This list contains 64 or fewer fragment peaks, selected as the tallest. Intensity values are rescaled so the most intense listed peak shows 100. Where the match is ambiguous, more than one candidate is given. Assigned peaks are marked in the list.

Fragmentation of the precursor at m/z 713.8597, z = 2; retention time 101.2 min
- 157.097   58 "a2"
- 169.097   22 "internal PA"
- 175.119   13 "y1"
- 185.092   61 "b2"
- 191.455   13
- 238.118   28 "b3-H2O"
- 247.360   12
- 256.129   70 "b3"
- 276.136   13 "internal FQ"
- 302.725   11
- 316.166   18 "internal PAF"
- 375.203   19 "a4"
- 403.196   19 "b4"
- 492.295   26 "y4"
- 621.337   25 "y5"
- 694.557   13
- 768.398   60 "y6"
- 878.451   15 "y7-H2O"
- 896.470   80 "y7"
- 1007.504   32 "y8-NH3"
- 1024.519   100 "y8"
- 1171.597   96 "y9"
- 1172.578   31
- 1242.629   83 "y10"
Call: SPAFQQFELFGR 99%
PTMs: none
Formula: C67H95N17O18
Monoisotopic mass: 1425.7041 Da
Mass error: +0.5 ppm
Matched intensity: 91%
Bonds covered: 8 of 11
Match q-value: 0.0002
Measured neutral mass: 1425.705 Da
Order taken from the database: S1-P2, L9-G11

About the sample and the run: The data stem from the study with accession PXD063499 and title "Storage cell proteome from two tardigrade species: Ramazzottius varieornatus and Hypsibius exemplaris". Species in the dataset: Ramazzottius varieornatus and Hypsibius exemplaris. Recorded for this sample: material: storage cells; treatment: starved 48 h. Proteins were cut into peptides with trypsin. Fragmentation: HCD; instrument: Orbitrap Exploris 480.